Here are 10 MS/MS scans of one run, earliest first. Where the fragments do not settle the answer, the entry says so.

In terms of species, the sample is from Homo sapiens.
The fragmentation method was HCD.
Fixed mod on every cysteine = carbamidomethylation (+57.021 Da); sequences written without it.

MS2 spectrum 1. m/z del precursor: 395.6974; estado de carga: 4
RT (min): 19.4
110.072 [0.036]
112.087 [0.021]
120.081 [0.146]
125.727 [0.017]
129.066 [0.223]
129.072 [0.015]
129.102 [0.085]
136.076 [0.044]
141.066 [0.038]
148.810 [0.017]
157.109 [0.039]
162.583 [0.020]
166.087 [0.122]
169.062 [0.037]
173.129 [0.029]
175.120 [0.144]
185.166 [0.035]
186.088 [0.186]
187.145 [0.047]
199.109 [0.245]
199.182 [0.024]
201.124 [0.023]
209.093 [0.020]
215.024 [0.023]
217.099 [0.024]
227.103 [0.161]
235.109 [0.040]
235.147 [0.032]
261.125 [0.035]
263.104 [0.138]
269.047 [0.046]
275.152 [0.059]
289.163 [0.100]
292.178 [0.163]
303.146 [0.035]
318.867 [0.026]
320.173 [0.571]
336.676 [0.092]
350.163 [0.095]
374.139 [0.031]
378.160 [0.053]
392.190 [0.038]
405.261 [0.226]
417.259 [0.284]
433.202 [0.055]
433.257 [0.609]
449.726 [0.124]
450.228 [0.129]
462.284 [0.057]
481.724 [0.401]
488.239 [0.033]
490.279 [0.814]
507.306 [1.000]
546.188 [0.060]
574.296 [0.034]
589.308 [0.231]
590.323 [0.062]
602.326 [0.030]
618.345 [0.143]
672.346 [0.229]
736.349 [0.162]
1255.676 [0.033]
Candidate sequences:
* RYLGQPEM[Oxidation]GDKNR (very strong)
Assigned peaks: 112.087 -> R-NH3 immonium; 136.076 -> Y immonium; 157.109 -> y(1)-H2O; 175.120 -> y(1); 186.088 -> internal-GQ; 199.109 -> internal-PE-CO; 209.093 -> internal-PE-H2O; 227.103 -> internal-PE; 289.163 -> y(2); 292.178 -> a(2); 303.146 -> b(2)-NH3; 320.173 -> b(2); 374.139 -> internal-PEM[Oxidation]; 405.261 -> a(3); 417.259 -> y(3); 433.202 -> y(7)(2+); 433.257 -> b(3); 449.726 -> y(8)-CH4SO(2+); 450.228 -> y(8)-CH4SO(2+) 13C; 462.284 -> a(4); 481.724 -> y(8)(2+); 490.279 -> b(4); 546.188 -> internal-PEM[Oxidation]GD; 589.308 -> y(5); 672.346 -> y(6)-CH4SO; 736.349 -> y(6)

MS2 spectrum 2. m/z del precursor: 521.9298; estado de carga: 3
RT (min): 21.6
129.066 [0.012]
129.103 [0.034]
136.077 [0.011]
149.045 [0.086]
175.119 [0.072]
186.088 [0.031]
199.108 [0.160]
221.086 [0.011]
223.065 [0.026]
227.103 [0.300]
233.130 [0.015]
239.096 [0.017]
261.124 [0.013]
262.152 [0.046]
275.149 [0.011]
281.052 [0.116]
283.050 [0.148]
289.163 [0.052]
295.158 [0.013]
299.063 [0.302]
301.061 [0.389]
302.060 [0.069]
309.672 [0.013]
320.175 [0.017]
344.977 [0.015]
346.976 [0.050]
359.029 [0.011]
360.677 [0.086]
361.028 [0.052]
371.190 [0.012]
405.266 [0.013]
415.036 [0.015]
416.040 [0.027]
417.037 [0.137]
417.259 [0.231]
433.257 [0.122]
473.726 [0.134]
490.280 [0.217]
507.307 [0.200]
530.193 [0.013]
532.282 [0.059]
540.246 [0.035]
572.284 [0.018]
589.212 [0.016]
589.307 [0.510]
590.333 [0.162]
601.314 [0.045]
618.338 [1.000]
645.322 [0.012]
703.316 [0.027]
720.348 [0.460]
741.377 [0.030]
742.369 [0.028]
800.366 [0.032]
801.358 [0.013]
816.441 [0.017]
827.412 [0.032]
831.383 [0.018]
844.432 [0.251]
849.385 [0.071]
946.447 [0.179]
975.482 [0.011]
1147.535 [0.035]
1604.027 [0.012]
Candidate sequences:
* RYLGQPEMGDKNR (very strong)
Assigned peaks: 136.077 -> Y immonium; 175.119 -> y(1); 186.088 -> internal-GQ; 199.108 -> internal-PE-CO; 227.103 -> internal-PE; 289.163 -> y(2); 295.158 -> y(5)(2+); 309.672 -> b(5)(2+); 320.175 -> b(2); 360.677 -> y(6)(2+); 405.266 -> a(3); 417.259 -> y(3); 433.257 -> b(3); 473.726 -> y(8)(2+); 490.280 -> b(4); 530.193 -> internal-PEMGD; 532.282 -> y(4); 572.284 -> y(5)-NH3; 589.307 -> y(5); 601.314 -> b(5)-NH3; 618.338 -> b(5); 703.316 -> y(6)-NH3; 720.348 -> y(6); 816.441 -> a(7); 827.412 -> b(7)-NH3; 831.383 -> y(7)-H2O; 844.432 -> b(7); 849.385 -> y(7); 946.447 -> y(8); 975.482 -> b(8); 1147.535 -> b(10)

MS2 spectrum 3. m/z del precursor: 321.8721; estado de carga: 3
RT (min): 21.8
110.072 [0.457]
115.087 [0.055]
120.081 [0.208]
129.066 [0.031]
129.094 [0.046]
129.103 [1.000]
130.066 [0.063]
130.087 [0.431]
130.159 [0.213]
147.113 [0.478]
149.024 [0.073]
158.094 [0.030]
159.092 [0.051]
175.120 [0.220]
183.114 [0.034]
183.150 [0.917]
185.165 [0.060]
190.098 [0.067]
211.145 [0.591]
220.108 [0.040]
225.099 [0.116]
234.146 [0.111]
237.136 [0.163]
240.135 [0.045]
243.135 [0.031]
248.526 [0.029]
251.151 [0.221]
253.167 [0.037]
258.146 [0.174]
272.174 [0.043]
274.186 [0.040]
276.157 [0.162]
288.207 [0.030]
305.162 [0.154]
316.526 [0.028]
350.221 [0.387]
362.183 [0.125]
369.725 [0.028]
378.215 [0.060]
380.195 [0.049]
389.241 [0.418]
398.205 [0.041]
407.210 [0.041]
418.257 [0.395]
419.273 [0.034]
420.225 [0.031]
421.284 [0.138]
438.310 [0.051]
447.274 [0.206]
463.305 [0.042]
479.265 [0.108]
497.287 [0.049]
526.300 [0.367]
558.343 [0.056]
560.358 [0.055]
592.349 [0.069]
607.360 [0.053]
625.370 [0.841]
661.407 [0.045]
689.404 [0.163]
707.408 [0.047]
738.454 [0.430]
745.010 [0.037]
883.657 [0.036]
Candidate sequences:
* KPLVHLEK (very strong)
Assigned peaks: 110.072 -> H immonium; 129.103 -> y(1)-H2O; 130.087 -> y(1)-NH3; 147.113 -> y(1); 211.145 -> b(4)-NH3(2+); 237.136 -> internal-VH; 243.135 -> internal-LE; 251.151 -> internal-HL; 258.146 -> y(2)-H2O; 276.157 -> y(2); 350.221 -> internal-LVH; 362.183 -> internal-HLE-H2O; 380.195 -> internal-HLE; 389.241 -> y(3); 418.257 -> y(7)(2+); 421.284 -> b(4)-NH3; 438.310 -> b(4); 447.274 -> internal-PLVH; 463.305 -> internal-LVHL; 479.265 -> internal-VHLE; 526.300 -> y(4); 558.343 -> b(5)-NH3; 560.358 -> internal-PLVHL; 607.360 -> y(5)-H2O; 625.370 -> y(5); 689.404 -> internal-PLVHLE; 738.454 -> y(6)

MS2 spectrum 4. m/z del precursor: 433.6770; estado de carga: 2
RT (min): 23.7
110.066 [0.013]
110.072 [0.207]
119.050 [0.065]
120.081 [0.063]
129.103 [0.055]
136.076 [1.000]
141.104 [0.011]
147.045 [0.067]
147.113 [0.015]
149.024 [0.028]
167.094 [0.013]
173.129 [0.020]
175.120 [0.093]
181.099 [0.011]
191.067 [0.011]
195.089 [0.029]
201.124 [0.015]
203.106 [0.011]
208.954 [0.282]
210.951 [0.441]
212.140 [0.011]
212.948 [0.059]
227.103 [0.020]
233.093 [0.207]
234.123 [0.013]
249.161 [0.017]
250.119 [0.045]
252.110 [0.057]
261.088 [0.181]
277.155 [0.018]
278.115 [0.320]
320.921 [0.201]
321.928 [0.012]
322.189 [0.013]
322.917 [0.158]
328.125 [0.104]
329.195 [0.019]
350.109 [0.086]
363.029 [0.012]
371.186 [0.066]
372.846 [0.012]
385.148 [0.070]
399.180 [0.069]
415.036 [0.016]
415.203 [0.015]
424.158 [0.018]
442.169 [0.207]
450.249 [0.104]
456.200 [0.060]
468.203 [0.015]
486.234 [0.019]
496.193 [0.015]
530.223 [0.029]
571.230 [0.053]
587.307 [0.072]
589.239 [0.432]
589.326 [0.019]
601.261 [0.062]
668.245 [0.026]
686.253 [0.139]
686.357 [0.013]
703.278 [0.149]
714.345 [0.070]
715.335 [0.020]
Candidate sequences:
* YNFGGHGD (very strong)
Assigned peaks: 110.072 -> H immonium; 120.081 -> F immonium; 136.076 -> Y immonium; 167.094 -> internal-GH-CO; 191.067 -> y(2); 195.089 -> internal-GH; 250.119 -> a(2); 252.110 -> internal-GGH; 261.088 -> b(2)-NH3; 278.115 -> b(2); 328.125 -> y(3); 385.148 -> y(4); 399.180 -> internal-FGGH; 424.158 -> y(5)-H2O; 442.169 -> y(5); 571.230 -> y(6)-H2O; 589.239 -> y(6); 686.253 -> y(7)-NH3; 703.278 -> y(7)

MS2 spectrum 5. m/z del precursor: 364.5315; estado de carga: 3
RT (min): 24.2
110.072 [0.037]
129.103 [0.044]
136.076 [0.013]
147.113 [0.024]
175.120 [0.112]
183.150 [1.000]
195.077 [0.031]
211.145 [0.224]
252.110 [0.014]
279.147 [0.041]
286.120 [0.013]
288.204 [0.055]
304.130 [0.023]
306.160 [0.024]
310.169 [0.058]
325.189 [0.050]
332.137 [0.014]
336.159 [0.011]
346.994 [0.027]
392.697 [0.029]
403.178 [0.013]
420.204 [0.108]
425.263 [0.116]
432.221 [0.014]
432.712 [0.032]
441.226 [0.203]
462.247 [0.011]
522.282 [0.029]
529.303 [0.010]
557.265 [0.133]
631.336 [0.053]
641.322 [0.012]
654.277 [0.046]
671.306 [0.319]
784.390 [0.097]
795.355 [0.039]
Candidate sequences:
* PIPLNHNMR (very strong)
Assigned peaks: 110.072 -> H immonium; 175.120 -> y(1); 183.150 -> a(2); 211.145 -> b(2); 252.110 -> internal-NH; 306.160 -> y(2); 325.189 -> internal-PLN; 336.159 -> y(5)(2+); 392.697 -> y(6)(2+); 403.178 -> y(3)-NH3; 420.204 -> y(3); 432.712 -> y(7)-NH3(2+); 441.226 -> y(7)(2+); 462.247 -> internal-PLNH; 557.265 -> y(4); 654.277 -> y(5)-NH3; 671.306 -> y(5); 784.390 -> y(6)

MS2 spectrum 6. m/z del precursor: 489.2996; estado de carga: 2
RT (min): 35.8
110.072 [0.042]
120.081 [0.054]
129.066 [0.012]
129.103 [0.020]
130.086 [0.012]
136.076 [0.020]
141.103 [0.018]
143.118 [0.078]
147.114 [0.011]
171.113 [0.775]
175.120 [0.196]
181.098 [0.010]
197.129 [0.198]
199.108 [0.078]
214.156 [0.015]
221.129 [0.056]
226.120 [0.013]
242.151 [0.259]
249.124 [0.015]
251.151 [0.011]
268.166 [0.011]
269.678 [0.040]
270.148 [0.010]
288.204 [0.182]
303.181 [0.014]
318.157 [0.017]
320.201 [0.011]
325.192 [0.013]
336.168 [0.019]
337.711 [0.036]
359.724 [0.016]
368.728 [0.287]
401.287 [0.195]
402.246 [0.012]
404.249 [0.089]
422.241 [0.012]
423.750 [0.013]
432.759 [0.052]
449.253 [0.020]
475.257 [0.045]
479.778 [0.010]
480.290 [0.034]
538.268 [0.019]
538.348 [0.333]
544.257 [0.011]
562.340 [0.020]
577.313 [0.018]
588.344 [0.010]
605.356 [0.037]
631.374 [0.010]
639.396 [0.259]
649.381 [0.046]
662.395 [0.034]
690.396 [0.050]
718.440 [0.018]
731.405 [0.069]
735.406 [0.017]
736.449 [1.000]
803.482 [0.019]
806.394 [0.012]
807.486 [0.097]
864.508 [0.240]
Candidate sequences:
* LGAPTHILR (very strong)
Assigned peaks: 110.072 -> H immonium; 129.066 -> internal-GA; 143.118 -> a(2); 171.113 -> b(2); 175.120 -> y(1); 181.098 -> internal-PT-H2O; 199.108 -> internal-PT; 214.156 -> a(3); 226.120 -> internal-GAP; 242.151 -> b(3); 251.151 -> internal-HI; 269.678 -> y(4)(2+); 270.148 -> internal-APT; 288.204 -> y(2); 318.157 -> internal-PTH-H2O; 320.201 -> y(5)(2+); 336.168 -> internal-PTH; 359.724 -> y(6)-H2O(2+); 368.728 -> y(6)(2+); 401.287 -> y(3); 402.246 -> b(8)(2+); 404.249 -> y(7)(2+); 422.241 -> b(5)-H2O; 423.750 -> y(8)-H2O(2+); 432.759 -> y(8)(2+); 449.253 -> internal-PTHI; 480.290 -> parent-H2O(2+); 538.348 -> y(4); 562.340 -> internal-PTHIL; 577.313 -> b(6); 639.396 -> y(5); 690.396 -> b(7); 718.440 -> y(6)-H2O; 736.449 -> y(6); 803.482 -> b(8); 807.486 -> y(7); 864.508 -> y(8)

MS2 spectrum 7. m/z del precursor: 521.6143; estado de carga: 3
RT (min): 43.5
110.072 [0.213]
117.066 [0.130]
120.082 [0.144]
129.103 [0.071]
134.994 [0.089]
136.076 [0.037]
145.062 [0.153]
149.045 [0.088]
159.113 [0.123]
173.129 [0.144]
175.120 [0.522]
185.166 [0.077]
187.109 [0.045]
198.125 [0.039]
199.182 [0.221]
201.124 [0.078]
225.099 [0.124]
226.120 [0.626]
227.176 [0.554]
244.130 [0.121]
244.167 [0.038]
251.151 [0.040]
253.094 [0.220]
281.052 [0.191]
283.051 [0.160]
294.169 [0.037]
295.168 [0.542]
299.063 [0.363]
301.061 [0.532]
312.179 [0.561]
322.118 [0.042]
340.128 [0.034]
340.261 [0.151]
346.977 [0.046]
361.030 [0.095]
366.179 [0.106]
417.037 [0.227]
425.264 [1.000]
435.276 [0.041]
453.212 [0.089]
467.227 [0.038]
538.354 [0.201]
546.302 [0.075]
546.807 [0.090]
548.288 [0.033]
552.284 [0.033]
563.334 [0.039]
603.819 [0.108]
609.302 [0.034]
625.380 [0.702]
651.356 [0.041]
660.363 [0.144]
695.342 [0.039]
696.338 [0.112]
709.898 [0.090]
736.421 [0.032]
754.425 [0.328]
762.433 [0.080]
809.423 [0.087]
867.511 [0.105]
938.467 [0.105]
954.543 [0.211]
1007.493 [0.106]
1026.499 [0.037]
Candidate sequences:
* GSVLDHSLESLIHR (very strong)
Assigned peaks: 110.072 -> H immonium; 117.066 -> a(2); 145.062 -> b(2); 159.113 -> internal-SV-CO; 173.129 -> internal-SL-CO; 175.120 -> y(1); 187.109 -> internal-SV; 199.182 -> internal-LI-CO; 201.124 -> internal-SL; 225.099 -> internal-HS; 226.120 -> b(3)-H2O; 227.176 -> internal-LI; 244.130 -> b(3); 251.151 -> internal-IH; 253.094 -> internal-DH; 294.169 -> y(2)-H2O; 312.179 -> y(2); 322.118 -> internal-DHS-H2O; 340.128 -> internal-DHS; 366.179 -> internal-LDH; 425.264 -> y(3); 453.212 -> internal-LDHS; 467.227 -> internal-HSLE; 538.354 -> y(4); 546.302 -> y(9)(2+); 546.807 -> y(9)(2+) 13C; 603.819 -> y(10)(2+); 609.302 -> b(6); 625.380 -> y(5); 651.356 -> y(11)-H2O(2+); 660.363 -> y(11)(2+); 696.338 -> b(7); 709.898 -> y(12)(2+); 736.421 -> y(6)-H2O; 754.425 -> y(6); 809.423 -> b(8); 867.511 -> y(7); 938.467 -> b(9); 954.543 -> y(8); 1007.493 -> b(10)-H2O

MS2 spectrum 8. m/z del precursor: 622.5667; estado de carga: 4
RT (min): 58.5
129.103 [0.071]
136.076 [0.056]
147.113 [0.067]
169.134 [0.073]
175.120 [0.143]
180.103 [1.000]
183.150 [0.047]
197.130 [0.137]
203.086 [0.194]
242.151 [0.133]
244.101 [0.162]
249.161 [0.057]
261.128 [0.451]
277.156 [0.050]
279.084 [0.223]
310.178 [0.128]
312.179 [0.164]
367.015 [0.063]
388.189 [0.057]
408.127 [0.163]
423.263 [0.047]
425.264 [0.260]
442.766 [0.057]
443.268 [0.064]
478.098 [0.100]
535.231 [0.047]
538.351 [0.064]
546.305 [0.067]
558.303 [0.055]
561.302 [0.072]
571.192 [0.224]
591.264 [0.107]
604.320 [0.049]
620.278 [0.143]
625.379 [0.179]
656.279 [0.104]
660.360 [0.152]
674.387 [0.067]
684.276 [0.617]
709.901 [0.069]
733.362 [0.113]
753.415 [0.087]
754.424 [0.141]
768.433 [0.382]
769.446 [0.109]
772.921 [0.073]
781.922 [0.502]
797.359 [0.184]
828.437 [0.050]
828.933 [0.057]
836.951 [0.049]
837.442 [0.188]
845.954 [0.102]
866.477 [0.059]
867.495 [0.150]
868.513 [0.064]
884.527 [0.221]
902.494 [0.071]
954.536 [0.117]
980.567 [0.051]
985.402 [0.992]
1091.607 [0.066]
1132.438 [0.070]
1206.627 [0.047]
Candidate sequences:
* M[Oxidation]MEYLLQGSVLDHSLESLIHR (moderate)
* MM[Oxidation]EYLLQGSVLDHSLESLIHR (very weak)
The doubt is over which residue is modified.
Assigned peaks (first sequence): 136.076 -> Y immonium; 175.120 -> y(1); 242.151 -> internal-LQ; 249.161 -> internal-YL-CO; 277.156 -> internal-YL; 279.084 -> b(2); 312.179 -> y(2); 408.127 -> b(3); 425.264 -> y(3); 538.351 -> y(4); 546.305 -> y(9)(2+); 571.192 -> b(4); 620.278 -> b(5)-CH4SO; 625.379 -> y(5); 656.279 -> a(5); 660.360 -> y(11)(2+); 684.276 -> b(5); 709.901 -> y(12)(2+); 733.362 -> b(6)-CH4SO; 753.415 -> y(13)(2+); 754.424 -> y(6); 772.921 -> y(14)-H2O(2+); 781.922 -> y(14)(2+); 797.359 -> b(6); 836.951 -> y(15)-H2O(2+); 837.442 -> y(15)-NH3(2+); 845.954 -> y(15)(2+); 902.494 -> y(16)(2+); 954.536 -> y(8); 1091.607 -> y(9); 1206.627 -> y(10)

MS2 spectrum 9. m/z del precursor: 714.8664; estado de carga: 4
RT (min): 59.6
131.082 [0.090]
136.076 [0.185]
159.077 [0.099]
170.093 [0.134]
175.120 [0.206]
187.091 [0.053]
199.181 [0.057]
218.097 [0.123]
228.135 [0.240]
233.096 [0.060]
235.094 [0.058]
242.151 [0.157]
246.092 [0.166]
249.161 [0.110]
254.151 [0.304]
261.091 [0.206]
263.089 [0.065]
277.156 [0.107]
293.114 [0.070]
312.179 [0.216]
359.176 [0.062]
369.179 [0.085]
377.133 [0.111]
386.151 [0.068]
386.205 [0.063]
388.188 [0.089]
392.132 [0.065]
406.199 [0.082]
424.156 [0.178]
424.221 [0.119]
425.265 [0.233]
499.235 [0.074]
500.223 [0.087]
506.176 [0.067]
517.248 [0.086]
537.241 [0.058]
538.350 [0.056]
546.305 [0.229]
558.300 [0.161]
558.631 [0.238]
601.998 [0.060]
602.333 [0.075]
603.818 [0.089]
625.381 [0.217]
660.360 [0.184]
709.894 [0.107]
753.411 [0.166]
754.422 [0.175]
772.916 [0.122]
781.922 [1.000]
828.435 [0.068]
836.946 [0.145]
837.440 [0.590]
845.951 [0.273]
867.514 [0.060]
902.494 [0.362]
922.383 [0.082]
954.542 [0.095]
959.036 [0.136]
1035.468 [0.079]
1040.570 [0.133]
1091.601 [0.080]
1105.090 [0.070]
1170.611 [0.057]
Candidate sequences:
* GTINMMEYLLQGSVLDHSLESLIHR (very strong)
Assigned peaks: 131.082 -> a(2); 136.076 -> Y immonium; 159.077 -> b(2); 175.120 -> y(1); 218.097 -> internal-NM-CO; 228.135 -> internal-IN; 233.096 -> internal-ME-CO; 235.094 -> internal-MM-CO; 242.151 -> internal-LQ; 246.092 -> internal-NM; 249.161 -> internal-YL-CO; 254.151 -> b(3)-H2O; 261.091 -> internal-ME; 263.089 -> internal-MM; 277.156 -> internal-YL; 293.114 -> internal-EY; 312.179 -> y(2); 359.176 -> internal-INM; 369.179 -> b(4)-NH3; 377.133 -> internal-NMM; 386.205 -> b(4); 388.188 -> internal-EYL-H2O; 392.132 -> internal-MME; 406.199 -> internal-EYL; 424.156 -> internal-MEY; 425.265 -> y(3); 499.235 -> b(5)-H2O; 500.223 -> b(5)-NH3; 506.176 -> internal-NMME; 517.248 -> b(5); 537.241 -> internal-MEYL; 538.350 -> y(4); 546.305 -> y(9)(2+); 601.998 -> y(16)(3+); 602.333 -> y(16)(3+) 13C; 603.818 -> y(10)(2+); 625.381 -> y(5); 660.360 -> y(11)(2+); 709.894 -> y(12)(2+); 753.411 -> y(13)(2+); 754.422 -> y(6); 772.916 -> y(14)-H2O(2+); 781.922 -> y(14)(2+); 836.946 -> y(15)-H2O(2+); 837.440 -> y(15)-NH3(2+); 845.951 -> y(15)(2+); 867.514 -> y(7); 902.494 -> y(16)(2+); 922.383 -> b(8)-H2O; 954.542 -> y(8); 959.036 -> y(17)(2+); 1035.468 -> b(9)-H2O; 1040.570 -> y(18)(2+); 1091.601 -> y(9); 1105.090 -> y(19)(2+); 1170.611 -> y(20)(2+)

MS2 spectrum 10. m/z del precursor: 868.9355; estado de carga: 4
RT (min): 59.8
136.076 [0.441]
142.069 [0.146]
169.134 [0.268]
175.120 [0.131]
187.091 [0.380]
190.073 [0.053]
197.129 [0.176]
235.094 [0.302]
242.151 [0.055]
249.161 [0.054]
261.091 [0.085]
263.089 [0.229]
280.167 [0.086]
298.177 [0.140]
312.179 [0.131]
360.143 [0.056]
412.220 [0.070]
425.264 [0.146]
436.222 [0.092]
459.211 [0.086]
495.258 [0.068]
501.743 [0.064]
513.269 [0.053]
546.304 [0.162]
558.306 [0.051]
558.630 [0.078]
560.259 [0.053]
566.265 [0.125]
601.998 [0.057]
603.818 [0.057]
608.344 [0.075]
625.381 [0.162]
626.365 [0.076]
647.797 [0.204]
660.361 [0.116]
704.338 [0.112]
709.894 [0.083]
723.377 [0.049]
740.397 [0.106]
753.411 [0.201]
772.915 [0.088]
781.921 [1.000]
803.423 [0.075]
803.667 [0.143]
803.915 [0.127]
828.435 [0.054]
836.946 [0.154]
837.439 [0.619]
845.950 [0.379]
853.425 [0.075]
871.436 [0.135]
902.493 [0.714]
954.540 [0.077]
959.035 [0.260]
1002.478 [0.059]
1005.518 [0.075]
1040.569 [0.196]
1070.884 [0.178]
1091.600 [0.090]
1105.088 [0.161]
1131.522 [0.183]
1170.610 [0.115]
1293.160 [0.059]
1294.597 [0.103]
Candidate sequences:
* MMPVTGGTINMMEYLLQGSVLDHSLESLIHR (very strong)
Assigned peaks: 136.076 -> Y immonium; 169.134 -> internal-PV-CO; 175.120 -> y(1); 197.129 -> internal-PV; 235.094 -> a(2); 242.151 -> internal-LQ; 261.091 -> internal-ME; 263.089 -> b(2); 280.167 -> internal-PVT-H2O; 298.177 -> internal-PVT; 312.179 -> y(2); 360.143 -> b(3); 412.220 -> internal-PVTGG; 425.264 -> y(3); 459.211 -> b(4); 513.269 -> internal-PVTGGT; 546.304 -> y(9)(2+); 560.259 -> b(5); 601.998 -> y(16)(3+); 603.818 -> y(10)(2+); 625.381 -> y(5); 660.361 -> y(11)(2+); 709.894 -> y(12)(2+); 753.411 -> y(13)(2+); 772.915 -> y(14)-H2O(2+); 781.921 -> y(14)(2+); 836.946 -> y(15)-H2O(2+); 837.439 -> y(15)-NH3(2+); 845.950 -> y(15)(2+); 902.493 -> y(16)(2+); 954.540 -> y(8); 959.035 -> y(17)(2+); 1002.478 -> b(10); 1005.518 -> y(27)(3+); 1040.569 -> y(18)(2+); 1070.884 -> y(29)(3+); 1091.600 -> y(9); 1105.088 -> y(19)(2+); 1170.610 -> y(20)(2+); 1293.160 -> y(22)(2+)